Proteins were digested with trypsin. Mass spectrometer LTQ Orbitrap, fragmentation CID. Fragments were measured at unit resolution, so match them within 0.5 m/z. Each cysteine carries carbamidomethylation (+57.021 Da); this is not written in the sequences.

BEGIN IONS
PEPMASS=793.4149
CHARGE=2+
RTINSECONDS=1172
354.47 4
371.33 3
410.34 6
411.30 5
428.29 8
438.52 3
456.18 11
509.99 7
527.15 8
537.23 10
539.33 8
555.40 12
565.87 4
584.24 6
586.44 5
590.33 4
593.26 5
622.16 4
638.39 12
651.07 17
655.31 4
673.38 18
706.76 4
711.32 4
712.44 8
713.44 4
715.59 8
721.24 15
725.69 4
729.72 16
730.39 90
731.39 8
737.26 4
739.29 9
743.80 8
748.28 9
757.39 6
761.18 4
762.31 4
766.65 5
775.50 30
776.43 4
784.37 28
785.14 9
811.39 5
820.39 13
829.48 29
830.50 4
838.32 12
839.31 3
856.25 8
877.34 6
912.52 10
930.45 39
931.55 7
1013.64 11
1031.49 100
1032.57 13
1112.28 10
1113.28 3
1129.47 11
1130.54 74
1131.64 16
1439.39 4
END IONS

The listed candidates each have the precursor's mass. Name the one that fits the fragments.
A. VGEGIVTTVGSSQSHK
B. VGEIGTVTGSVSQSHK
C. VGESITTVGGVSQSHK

A - VGEGIVTTVGSSQSHK. Matched b and y ions by option: 18 for A, 12 for B and 6 for C.

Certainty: near certain
Fragment ions:
- 371.33: y3 +SHK
- 586.44: y5 +SQ
- 673.38: y6 +S
- 730.39: y7 +G
- 829.48: y8 +V
- 930.45: y9 +T
- 1031.49: y10 +T
- 1130.54: y11 +V
- 565.87: y11²⁺
- 651.07: y13²⁺ +GI
- 715.59: y14²⁺ +E
- 743.80: y15²⁺ +G
- 456.18: b5
- 555.40: b6 +V
- 757.39: b8 +TT
- 655.31: y6-H2O
- 712.44: y7-H2O
- 811.39: y8-H2O
- 912.52: y9-H2O
- 537.23: b6-H2O
- 638.39: b7-H2O
- 428.29: a5
- 784.37: prec-H2O²⁺
- 713.44: y7-H2O iso1
- 731.39: y7 iso1
- 830.50: y8 iso1
- 931.55: y9 iso1
- 1032.57: y10 iso1
- 1131.64: y11 iso1